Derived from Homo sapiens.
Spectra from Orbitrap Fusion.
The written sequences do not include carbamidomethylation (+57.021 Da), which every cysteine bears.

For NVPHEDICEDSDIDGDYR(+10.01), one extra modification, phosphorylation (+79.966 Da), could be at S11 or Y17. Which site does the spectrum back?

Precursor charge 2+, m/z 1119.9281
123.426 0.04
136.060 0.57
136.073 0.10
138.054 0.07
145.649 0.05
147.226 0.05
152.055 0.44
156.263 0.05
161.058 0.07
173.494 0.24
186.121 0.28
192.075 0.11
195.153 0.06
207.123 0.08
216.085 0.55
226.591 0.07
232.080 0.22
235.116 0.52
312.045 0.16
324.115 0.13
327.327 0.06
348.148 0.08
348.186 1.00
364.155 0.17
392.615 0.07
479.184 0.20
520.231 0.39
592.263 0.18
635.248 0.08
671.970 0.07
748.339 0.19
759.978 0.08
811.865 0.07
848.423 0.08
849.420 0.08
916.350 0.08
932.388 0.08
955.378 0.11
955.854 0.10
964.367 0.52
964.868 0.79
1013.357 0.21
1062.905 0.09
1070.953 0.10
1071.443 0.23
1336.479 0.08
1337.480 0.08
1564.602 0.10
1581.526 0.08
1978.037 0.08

Site = S11; peptide = NVPHEDICEDS(+79.97)DIDGDYR(+10.01). Evidence: y2 at 348.186, y4 at 520.231 and y6 at 748.339. Fits S11. Does not fit Y17.

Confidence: confident, 99%
Peak assignments:
- 348.186: y2
- 520.231: y4
- 635.248: y5
- 748.339: y6
- 1013.357: y16++
- 1062.905: y17++
- 932.388: y8-H3PO4
- 1336.479: y11-H3PO4
- 1564.602: y13-H3PO4
- 964.367: y16-H3PO4++
- 186.121: a2
- 207.123: int(PH-CO)
- 235.116: int(PH)
- 364.155: int(PHE)
- 479.184: int(PHED)
- 592.263: int(PHEDI)
- 136.073: Imm-Y
- 964.868: y16-H3PO4++ 13C
- 1337.480: y11-H3PO4 13C